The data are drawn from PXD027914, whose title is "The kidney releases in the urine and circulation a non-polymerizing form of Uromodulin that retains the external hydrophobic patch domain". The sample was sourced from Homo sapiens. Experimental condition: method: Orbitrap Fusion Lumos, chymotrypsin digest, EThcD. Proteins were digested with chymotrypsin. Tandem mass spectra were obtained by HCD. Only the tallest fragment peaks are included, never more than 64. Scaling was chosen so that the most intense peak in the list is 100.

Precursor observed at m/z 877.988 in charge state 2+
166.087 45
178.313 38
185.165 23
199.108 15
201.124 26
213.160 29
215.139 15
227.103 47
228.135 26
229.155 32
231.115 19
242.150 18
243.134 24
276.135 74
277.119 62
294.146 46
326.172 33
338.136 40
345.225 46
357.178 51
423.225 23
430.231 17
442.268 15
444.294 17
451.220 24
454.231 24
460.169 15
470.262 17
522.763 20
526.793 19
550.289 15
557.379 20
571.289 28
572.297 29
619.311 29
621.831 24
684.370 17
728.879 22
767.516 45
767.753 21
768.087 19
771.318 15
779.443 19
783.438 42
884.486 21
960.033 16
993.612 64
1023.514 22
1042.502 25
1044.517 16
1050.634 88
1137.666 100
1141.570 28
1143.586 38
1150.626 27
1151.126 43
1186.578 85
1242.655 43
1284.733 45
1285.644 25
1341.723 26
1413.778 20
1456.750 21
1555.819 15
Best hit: VLEEFSGPEPILVGRL
Probability: 99%
Formula: C81H131N19O24 | Cleavages seen: 10 of 15 | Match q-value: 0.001 | Protein: Cadherin-8 (CDH8, P55286) | Species: Homo sapiens | Observed mass: 1753.961 Da | Order taken from the database: V1-L2, P8-E9, P10-I11, G14-L16
Assignments: y3 +GRL = 345.225, y4 +V = 444.294, y5 +L = 557.379, y7 +PI = 767.516, y9 +PE = 993.612, y10 +G = 1050.634, y11 +S = 1137.666, y12 +F = 1284.733, y13 +E = 1413.778, b2 +VL = 213.160, a2 = 185.165